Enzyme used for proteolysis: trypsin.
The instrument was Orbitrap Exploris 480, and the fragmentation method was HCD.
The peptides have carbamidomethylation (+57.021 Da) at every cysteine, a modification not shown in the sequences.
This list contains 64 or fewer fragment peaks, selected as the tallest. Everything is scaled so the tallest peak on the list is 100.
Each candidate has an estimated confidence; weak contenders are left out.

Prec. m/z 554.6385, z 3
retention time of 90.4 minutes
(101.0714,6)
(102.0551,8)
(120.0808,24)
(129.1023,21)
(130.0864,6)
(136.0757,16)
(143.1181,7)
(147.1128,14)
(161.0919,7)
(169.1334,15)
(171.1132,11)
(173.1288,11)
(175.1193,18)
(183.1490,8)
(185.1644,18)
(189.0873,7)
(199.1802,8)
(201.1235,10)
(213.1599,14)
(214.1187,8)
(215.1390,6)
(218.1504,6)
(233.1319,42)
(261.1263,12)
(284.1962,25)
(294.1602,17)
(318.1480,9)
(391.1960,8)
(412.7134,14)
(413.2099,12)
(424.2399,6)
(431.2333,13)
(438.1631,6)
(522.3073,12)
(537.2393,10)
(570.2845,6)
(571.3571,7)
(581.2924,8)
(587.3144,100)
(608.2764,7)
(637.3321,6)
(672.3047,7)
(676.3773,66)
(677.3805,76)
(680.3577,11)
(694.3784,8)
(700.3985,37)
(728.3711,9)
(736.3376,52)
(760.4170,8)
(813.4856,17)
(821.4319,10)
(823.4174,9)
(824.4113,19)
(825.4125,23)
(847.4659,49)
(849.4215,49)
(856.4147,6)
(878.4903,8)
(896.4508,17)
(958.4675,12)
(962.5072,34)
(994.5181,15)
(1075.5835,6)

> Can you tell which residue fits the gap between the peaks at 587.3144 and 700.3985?
The distance between the peaks is 113.0841, which fits the residue mass of leucine or isoleucine (L/I), 113.0841.

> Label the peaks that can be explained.
101.0714: immonium Q, 102.0551: immonium E, 175.1193: y1, 294.1602: y5 2+, 391.1960: y3, 537.2393: b5, 570.2845: y5-NH3, 587.3144: y5, 608.2764: b6, 700.3985: y6, 736.3376: b7, 813.4856: y7, 821.4319: a8, 849.4215: b8, 962.5072: b9, 1075.5835: b10

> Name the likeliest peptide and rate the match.
[-17.0265]-QRPGDAQIIIPVSER (confidence 0.99)
Likely also present: IGIM[+15.9949]PGSIFR, 2+, precursor 553.80. Ions: 171.1132: b2, 284.1962: b3, 431.2333: b4, 522.3073: y4, 676.3773: y6, 823.4174: y7